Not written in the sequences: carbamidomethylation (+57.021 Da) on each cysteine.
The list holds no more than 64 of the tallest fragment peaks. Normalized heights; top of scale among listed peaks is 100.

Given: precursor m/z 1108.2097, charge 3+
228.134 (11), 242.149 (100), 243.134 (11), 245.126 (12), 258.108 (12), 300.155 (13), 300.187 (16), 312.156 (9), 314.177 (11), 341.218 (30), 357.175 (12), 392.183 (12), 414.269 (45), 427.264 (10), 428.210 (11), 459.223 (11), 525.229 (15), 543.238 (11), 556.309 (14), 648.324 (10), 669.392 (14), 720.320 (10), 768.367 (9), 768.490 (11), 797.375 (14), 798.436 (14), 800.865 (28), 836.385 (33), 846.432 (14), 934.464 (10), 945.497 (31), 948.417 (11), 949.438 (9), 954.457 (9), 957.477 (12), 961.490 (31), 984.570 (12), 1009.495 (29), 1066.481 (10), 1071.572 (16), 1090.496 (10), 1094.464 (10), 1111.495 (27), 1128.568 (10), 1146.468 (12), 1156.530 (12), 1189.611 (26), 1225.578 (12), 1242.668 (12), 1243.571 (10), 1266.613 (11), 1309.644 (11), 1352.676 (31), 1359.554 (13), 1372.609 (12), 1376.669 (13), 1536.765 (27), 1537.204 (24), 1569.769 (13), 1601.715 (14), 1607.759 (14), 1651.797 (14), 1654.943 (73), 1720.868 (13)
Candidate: LQVDFDKYM[+15.9949]SELDAIYDLYELENAKIPA [90%]
Modifications: oxidation on M9
Formula: C151H228N32O50S
Calculated monoisotopic mass: 3321.6003 Da
Share of listed intensity explained: 33%
Cleavages seen: 10 of 27
Protein match: Carbonic anhydrase (CA, Q945G8)
Protein's organism: Phaeodactylum tricornutum
Precursor neutral mass: 3321.607 Da
Peak assignments: b2 (242.149); internal LDA (300.155); y3 (300.187); b3 (341.218); internal LEN (357.175); internal IYD (392.183); internal NAKI (427.264); internal LENA (428.210); b13 2+ (800.865); b14 2+ (836.385); b7 (846.432); b8 (1009.495); b9 (1156.530); y11-H2O (1242.668); b10 (1243.571); b11 (1372.609); b14-CH4SO (1607.759)

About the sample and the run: The sample derives from Phaeodactylum tricornutum. The sample: material: cells. Cleavage enzyme: trypsin. Acquisition instrument: Q Exactive Plus.